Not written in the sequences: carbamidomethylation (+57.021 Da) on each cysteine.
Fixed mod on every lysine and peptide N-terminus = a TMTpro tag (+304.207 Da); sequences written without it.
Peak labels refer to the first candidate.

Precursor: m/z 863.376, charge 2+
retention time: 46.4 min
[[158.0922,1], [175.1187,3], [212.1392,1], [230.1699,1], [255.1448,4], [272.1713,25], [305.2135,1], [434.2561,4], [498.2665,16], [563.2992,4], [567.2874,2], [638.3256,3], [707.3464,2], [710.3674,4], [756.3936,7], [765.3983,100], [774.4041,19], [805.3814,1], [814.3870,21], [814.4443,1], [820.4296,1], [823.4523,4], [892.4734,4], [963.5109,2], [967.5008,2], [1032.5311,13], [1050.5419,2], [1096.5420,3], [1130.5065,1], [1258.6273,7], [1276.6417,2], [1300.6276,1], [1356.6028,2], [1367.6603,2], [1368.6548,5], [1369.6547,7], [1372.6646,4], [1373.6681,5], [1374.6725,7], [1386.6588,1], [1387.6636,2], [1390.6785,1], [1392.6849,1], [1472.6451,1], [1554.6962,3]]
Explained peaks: 175.1187 (y1 +R), 272.1713 (y2 +P), 498.2665 (y4 +PE), 434.2561 (b1 +E), 563.2992 (b2 +E), 710.3674 (b3 +F), 823.4523 (b4 +L), 158.0922 (y1-NH3), 255.1448 (y2-NH3), 567.2874 (y5-H3PO4), 638.3256 (y6-H3PO4), 892.4734 (b5-H3PO4), 963.5109 (b6-H3PO4), 1130.5065 (b7-H3PO4), 1356.6028 (b9-H3PO4), 814.3870 (parent-H3PO4 2+), 305.2135 (tag ion)
ID: EEFLS[Phospho]AS[Phospho]PEPR
Chance of being right: 99%
Mods: phosphorylation on S5 and phosphorylation on S7 | Elemental formula: C63[13C]7H111N15[15N]2O29P2 | Matched intensity: 33% | Protein match: Ankyrin repeat domain-containing protein 6 (ANKRD6, Q9Y2G4) | Location: 322-332 | Measured neutral mass: 1724.737 Da | Stretches of unproven order: S5-S7, P8-E9

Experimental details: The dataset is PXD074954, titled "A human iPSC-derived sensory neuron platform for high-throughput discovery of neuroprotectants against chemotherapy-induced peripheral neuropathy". The sample was taken from Homo sapiens. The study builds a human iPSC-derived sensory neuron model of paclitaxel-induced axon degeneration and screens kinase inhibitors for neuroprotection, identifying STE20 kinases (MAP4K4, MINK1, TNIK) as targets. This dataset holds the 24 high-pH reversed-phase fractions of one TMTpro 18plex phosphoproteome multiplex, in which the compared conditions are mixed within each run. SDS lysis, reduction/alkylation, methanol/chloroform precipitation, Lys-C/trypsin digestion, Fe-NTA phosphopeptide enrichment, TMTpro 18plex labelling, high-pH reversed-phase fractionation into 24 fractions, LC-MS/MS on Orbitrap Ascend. Recorded for this sample: run type: fraction series; extract: Fe-NTA phosphopeptide enrichment; fraction: 17. The protease used was trypsin. The instrument was Orbitrap Ascend, and the fragmentation method was HCD.